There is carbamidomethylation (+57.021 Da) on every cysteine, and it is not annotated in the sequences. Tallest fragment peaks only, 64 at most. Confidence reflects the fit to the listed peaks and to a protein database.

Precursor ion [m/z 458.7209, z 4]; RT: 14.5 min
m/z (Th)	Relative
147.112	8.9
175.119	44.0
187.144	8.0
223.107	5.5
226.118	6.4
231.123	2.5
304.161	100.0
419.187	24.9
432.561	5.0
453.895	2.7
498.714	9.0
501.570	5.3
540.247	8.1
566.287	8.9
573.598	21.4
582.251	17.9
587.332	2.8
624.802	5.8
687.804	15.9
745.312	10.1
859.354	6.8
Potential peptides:
* LTDKSYKHNYYDER, 0.99
Modified residues: none | Theoretical neutral mass: 1830.8537 Da | Error: +0.4 ppm | Matched intensity: 82% | Bond coverage: 10 of 13 | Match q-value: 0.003
Marked peaks: 304.161 = y2; 175.119 = y1; 419.187 = y3; 573.598 = y13^3; 582.251 = y4; 687.804 = y10^2; 745.312 = y5; 498.714 = y7^2; 187.144 = a2; 859.354 = y6; 501.570 = y11^3

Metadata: Experimental condition: organism: Homo sapiens; material: dental calculus (archaeological); extract: SP3 protein extraction, trypsin digest. Peptides were produced with trypsin as the protease. Data acquired on Q Exactive.